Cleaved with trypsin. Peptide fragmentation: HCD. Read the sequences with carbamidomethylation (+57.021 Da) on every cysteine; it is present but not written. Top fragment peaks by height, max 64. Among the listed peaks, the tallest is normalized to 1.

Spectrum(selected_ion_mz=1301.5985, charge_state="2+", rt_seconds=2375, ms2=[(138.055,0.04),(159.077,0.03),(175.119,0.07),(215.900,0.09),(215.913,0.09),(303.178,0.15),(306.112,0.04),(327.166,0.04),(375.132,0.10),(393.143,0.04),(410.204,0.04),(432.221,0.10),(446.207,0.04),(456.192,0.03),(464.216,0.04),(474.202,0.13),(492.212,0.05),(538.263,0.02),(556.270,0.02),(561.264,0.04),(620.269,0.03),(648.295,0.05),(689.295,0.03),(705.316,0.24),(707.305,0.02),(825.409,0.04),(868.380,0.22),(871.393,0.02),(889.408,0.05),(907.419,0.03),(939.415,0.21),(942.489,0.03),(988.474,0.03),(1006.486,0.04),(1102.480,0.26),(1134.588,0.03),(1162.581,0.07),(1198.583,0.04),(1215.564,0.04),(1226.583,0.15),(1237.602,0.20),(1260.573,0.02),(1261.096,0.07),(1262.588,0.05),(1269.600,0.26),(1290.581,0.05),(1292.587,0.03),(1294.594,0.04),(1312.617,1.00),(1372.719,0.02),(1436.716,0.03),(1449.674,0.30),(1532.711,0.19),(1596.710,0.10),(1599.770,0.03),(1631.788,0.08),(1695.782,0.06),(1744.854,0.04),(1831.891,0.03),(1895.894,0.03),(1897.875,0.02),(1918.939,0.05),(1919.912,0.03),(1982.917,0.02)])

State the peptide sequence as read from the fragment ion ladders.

With a charge of 2+, the precursor at m/z 1301.5985 amounts to 2601.182 Da as a neutral molecule.

Take water plus a proton (19.018) as the start and read the y series from the C-terminus:
y1 175.119: +156.101 = R
y2 303.178: +128.059 = Q
y3 432.221: +129.043 = E
y4 561.264: +129.043 = E
y5 648.295: +87.031 = S
y6 705.316: +57.021 = G
y7 868.380: +163.064 = Y
y8 939.415: +71.035 = A
y9 1102.480: +163.065 = Y
y10 1215.564: +113.084 = L/I
y11 1312.617: +97.053 = P
y12 1449.674: +137.057 = H
y13 1596.710: +147.036 = M(+15.99)
y14 1695.782: +99.072 = V
y16 1895.894: +200.112 = maybe L/I + S, or T + V; order not shown
y17 1982.917: +87.023 = S
MH+ minus the last y ion: 619.27 = an open gap

With a proton (1.007) as the starting point, the b ladder from the N-terminus reads:
b2 159.077: +158.070 = maybe A + S, or G + T; order not shown
b3 306.112: +147.035 = M(+15.99)
b4 393.143: +87.031 = S
b5 492.212: +99.069 = V
b6 620.269: +128.057 = Q
b7 707.305: +87.036 = S
b9 907.419: +200.114 = maybe L/I + S, or T + V; order not shown
b10 1006.486: +99.067 = V
b12 1290.581: +284.095 = maybe H + M(+15.99); order not shown
b? 1897.875: +607.294 = an open gap

These singly charged ions give only part of the sequence: <gap 158.070>M[Oxidation]SVQS<gap 200.114>VM[Oxidation]HPLYAYGSEEQR. L stands for leucine or isoleucine, which have the same mass.

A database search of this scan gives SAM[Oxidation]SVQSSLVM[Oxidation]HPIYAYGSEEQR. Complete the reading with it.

158.070 = SA (calculated 158.069)
200.114 = SL (calculated 200.116)
Peptide mass: 2601.184 Da (calculated).

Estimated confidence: very high
Peaks accounted for: 1312.62 is y11; 1449.67 is y12; 1102.48 is y9; 1269.60 is p-CH4SO^2+; 705.32 is y6; 868.38 is y7; 939.42 is y8; 1532.71 is y13-CH4SO; 1226.58 is b12-CH4SO; 303.18 is y2; 474.20 is b5-H2O; 432.22 is y3; 1596.71 is y13; 375.13 is b4-H2O; 1631.79 is y14-CH4SO; 175.12 is y1; 1695.78 is y14; 648.30 is y5; 492.21 is b5; 1262.59 is a12; 1918.94 is y17-CH4SO; 889.41 is b9-H2O; 1290.58 is b12; 561.26 is y4; 306.11 is b3; 464.22 is a5; 1215.56 is y10; 393.14 is b4; 1006.49 is b10; 620.27 is b6; 1436.72 is b14-CH4SO; 942.49 is b10-CH4SO; 1895.89 is y16; 689.30 is b7-H2O; 1831.89 is y16-CH4SO; 988.47 is b10-H2O; 907.42 is b9; 159.08 is b2; 1292.59 is p-H2O^2+; 556.27 is b6-CH4SO; 1897.88 is b17; 1982.92 is y17; 707.31 is b7